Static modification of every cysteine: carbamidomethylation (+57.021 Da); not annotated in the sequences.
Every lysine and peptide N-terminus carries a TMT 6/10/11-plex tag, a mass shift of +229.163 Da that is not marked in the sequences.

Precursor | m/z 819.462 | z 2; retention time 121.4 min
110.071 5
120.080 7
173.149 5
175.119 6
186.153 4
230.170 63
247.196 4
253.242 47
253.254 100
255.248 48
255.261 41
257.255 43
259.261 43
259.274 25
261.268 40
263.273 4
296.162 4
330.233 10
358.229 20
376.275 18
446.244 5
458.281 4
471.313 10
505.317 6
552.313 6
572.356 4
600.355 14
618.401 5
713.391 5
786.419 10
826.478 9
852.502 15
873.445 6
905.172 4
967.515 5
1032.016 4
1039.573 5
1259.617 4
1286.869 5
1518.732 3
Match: QLEAN[Deamidated]SFLEK
Reliability: confident
Modifications: deamidation on N5 | Chemical formula: C68[13C]8H122N14[15N]2O23 | Monoisotopic mass: 1636.9078 Da | Matched intensity: 28% | Backbone bonds with an ion: 8 of 9 | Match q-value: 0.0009 | Protein: 20S proteasome subunit alpha 1 (MGAL_10B071833, A0A8B6F3A2) | Residues: 146-155 | Organism: Mytilus galloprovincialis | Order taken from the database: A4-N5
Assigned peaks: 120.080 (immonium F), 230.170 (whole tag), 330.233 (a1), 358.229 (b1), 376.275 (y1), 471.313 (b2), 505.317 (y2), 572.356 (a3), 600.355 (b3), 618.401 (y3), 786.419 (b5), 852.502 (y5), 873.445 (b6)

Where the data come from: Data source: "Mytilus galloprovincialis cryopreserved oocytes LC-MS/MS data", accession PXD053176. Origin (species): Mytilus galloprovincialis. Recorded for this sample: material: oocytes; multiplexed conditions: seawater control, DMSO 1.5 M, ethylene glycol 1.5 M, each cryoprotectant with flash freezing or monitored slow freezing; fraction: 3. Cleavage enzyme: trypsin. Spectra were acquired on LTQ Orbitrap Elite.